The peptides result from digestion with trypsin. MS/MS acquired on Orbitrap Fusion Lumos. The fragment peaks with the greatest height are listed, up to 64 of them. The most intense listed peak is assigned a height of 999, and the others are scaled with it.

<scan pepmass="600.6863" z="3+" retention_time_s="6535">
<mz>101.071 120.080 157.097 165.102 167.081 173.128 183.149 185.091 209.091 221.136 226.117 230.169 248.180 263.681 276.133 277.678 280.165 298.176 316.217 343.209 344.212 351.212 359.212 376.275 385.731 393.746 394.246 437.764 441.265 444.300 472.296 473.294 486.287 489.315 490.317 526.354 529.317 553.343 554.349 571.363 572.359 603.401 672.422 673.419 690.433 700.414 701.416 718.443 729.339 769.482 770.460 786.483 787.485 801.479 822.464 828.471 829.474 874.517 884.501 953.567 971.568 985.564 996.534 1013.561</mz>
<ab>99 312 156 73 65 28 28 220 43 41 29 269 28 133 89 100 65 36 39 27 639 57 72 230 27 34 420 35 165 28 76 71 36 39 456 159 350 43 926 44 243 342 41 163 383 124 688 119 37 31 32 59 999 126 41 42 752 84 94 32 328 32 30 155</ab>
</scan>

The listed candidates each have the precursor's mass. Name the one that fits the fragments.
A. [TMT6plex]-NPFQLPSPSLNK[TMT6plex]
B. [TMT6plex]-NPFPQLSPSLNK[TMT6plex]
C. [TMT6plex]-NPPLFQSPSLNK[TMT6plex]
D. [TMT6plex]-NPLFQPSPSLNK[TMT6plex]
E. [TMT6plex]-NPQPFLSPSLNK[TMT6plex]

The answer is [TMT6plex]-NPLFQPSPSLNK[TMT6plex], option D.

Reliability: very high
Annotated peaks: 101.07 -> immonium Q, 120.08 -> immonium F, 157.10 -> internal PS-CO, 167.08 -> internal PS-H2O, 185.09 -> internal PS, 226.12 -> internal QP, 230.17 -> tag ion, 276.13 -> internal FQ, 280.17 -> internal PSL-H2O, 298.18 -> internal PSL, 316.22 -> a1, 344.21 -> b1, 376.28 -> y1, 385.73 -> y5-NH3 2+, 394.25 -> y5 2+, 437.76 -> y6 2+, 441.27 -> b2, 473.29 -> y2-NH3, 486.29 -> y7 2+, 490.32 -> y2, 526.35 -> a3, 554.35 -> b3, 603.40 -> y3, 672.42 -> y4-H2O, 673.42 -> a4, 690.43 -> y4, 701.42 -> b4, 769.48 -> y5-H2O, 770.46 -> y5-NH3, 787.49 -> y5, 801.48 -> a5, 829.47 -> b5, 874.52 -> y6, 953.57 -> y7-H2O, 971.57 -> y7, 985.56 -> a7, 996.53 -> b7-NH3, 1013.56 -> b7